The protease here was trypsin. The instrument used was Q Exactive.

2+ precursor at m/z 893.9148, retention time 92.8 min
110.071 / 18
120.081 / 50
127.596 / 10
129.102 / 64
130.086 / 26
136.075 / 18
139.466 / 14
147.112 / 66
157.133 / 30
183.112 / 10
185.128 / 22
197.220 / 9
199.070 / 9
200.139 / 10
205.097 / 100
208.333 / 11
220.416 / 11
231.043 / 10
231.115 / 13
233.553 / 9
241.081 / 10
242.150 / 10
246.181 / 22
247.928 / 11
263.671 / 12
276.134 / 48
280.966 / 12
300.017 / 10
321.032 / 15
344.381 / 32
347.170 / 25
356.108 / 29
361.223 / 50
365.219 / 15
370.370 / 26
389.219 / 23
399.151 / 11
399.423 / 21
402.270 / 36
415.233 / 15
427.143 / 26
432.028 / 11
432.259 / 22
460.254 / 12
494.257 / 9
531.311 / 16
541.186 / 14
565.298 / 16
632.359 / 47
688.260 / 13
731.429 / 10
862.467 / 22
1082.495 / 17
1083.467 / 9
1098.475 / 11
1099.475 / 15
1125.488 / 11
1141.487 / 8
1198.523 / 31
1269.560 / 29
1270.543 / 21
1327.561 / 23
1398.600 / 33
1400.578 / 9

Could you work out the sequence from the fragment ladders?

The precursor's neutral mass is 1785.815 Da, given m/z 893.9148 and charge 2+.

Beginning at water plus a proton (19.018), read the y ions from the C-terminus:
y1 147.112: +128.094 = K
y2 246.181: +99.069 = V
y 402.270: +156.089 = a mass that would fit R, or G + V
y 531.311: +129.041 = E
y 632.359: +101.048 = T
y 731.429: +99.070 = V
y 862.467: +131.038 = M
y 1270.543: +408.076 = C(+305.07)
y 1327.561: +57.018 = G
y 1398.600: +71.039 = A
From the last y ion up to MH+: 388.22 = residues not identified by this step

b ions read from the N-terminal end; the starting point is a proton (1.007):
b2 205.097: +204.090 = a mass that would fit F + G
b3 276.134: +71.037 = A
b4 389.219: +113.085 = L/I
b5 460.254: +71.035 = A

So far the sequence reads <204.090>ALAGC[+305.0682]MVTE<156.089>VK, with masses in place of the unread parts. I and L are not distinguished.

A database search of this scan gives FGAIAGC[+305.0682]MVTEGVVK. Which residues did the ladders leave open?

Gap 204.090 -> FG (204.090)
Gap 156.089 -> GV (156.090)
Calculated mass 1785.810 Da; observed 1785.815 Da.

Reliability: highly likely, 90%
Annotation: 147.112 y1+, 246.181 y2+, 402.270 y4+, 531.311 y5+, 632.359 y6+, 731.429 y7+, 862.467 y8+, 1270.543 y9+, 1327.561 y10+, 1398.600 y11+, 205.097 b2+, 276.134 b3+, 389.219 b4+, 460.254 b5+, 129.102 y1-H2O+, 130.086 y1-NH3+, 361.223 a4+, 432.259 a5+, 157.133 internal AI-CO, 185.128 internal AI, 231.115 internal MV, 242.150 internal GAI, 120.081 imm(F)